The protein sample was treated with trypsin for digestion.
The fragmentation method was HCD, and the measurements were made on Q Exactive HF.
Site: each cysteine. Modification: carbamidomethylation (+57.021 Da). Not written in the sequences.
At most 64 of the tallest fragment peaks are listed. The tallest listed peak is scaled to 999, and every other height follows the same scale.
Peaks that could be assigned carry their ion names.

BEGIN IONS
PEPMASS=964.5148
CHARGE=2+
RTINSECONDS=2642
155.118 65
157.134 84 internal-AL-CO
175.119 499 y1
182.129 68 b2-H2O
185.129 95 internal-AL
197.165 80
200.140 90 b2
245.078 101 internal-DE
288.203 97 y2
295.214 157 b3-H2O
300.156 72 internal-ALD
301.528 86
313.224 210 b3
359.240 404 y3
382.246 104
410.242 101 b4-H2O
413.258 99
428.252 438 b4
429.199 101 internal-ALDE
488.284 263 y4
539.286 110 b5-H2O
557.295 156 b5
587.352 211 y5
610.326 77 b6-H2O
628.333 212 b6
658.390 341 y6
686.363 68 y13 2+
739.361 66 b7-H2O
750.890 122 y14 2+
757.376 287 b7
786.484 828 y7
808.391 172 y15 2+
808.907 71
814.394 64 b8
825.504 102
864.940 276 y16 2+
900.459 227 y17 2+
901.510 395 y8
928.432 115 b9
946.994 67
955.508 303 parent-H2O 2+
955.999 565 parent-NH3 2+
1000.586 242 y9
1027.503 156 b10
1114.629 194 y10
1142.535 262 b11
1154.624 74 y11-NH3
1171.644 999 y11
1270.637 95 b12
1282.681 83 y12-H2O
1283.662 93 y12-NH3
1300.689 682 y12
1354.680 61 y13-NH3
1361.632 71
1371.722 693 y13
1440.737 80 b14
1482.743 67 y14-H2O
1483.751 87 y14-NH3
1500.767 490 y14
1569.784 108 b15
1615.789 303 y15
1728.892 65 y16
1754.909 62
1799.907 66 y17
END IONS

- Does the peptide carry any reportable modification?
  No modification to report.

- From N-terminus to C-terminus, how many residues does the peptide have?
  It has 18 residues.

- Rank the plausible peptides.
  KALDEAEGNVDKAVEALR - 99%

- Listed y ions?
  y1, y2, y3, y4, y5, y6, y7, y8, y9, y10, y11, y12, y13, y14, y15, y16 and y17.

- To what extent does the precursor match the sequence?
  The computed m/z is 964.5078; the error is therefore +7.2 ppm.